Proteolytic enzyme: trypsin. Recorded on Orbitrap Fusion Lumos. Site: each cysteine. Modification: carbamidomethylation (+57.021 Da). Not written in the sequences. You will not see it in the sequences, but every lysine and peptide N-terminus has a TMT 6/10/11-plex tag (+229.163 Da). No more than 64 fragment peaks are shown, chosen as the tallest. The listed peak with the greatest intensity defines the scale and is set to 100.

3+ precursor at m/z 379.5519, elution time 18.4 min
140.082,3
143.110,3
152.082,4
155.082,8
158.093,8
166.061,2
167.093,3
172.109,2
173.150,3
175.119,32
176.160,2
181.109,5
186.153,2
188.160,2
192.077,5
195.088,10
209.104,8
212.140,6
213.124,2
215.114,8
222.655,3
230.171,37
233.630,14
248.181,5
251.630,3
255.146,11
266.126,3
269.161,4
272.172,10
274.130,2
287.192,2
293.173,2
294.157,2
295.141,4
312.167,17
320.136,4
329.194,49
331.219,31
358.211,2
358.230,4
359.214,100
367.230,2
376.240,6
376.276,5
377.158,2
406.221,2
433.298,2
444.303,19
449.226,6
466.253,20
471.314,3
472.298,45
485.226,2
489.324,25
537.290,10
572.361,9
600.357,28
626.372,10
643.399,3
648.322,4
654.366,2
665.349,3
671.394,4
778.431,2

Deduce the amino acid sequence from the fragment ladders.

Precursor m/z 379.5519, charge 3+, neutral mass 1135.634 Da.

y ladder as read from the C-terminus, with water plus a proton (19.018) as the base:
y1 175.119: +156.101 = R
y2 272.172: +97.053 = P
y3 329.194: +57.022 = G
y4 466.253: +137.059 = H
y5 537.290: +71.037 = A
y6 665.349: +128.059 = Q
y7 778.431: +113.082 = L/I
Last y ion to whole peptide (MH+): 358.21 = E with the terminal +229.16

b ladder, starting at 1.007 for a proton, read from the N-terminus:
b1 359.214: +358.207 = E with the terminal +229.16
b2 472.298: +113.084 = L/I
b3 600.357: +128.059 = Q
b4 671.394: +71.037 = A

With a calculated mass of 1135.630 Da, EIQAHGPR is the matched peptide. The masses do not tell L from I, so that choice is not read from the ladders.

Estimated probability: 99%
Peak identities: internal GP 155.08, y1-NH3 158.09, internal HG-CO 167.09, y1 175.12, internal AH-CO 181.11, internal HG 195.09, internal AH 209.10, whole tag 230.17, y4++ 233.63, y2-NH3 255.15, internal AHG 266.13, y2 272.17, y3-NH3 312.17, y3 329.19, a1 331.22, b1 359.21, a2 444.30, y4-NH3 449.23, y4 466.25, b2 472.30, y5 537.29, a3 572.36, b3 600.36, a4 643.40, y6-NH3 648.32, b4-NH3 654.37, y6 665.35, b4 671.39, y7 778.43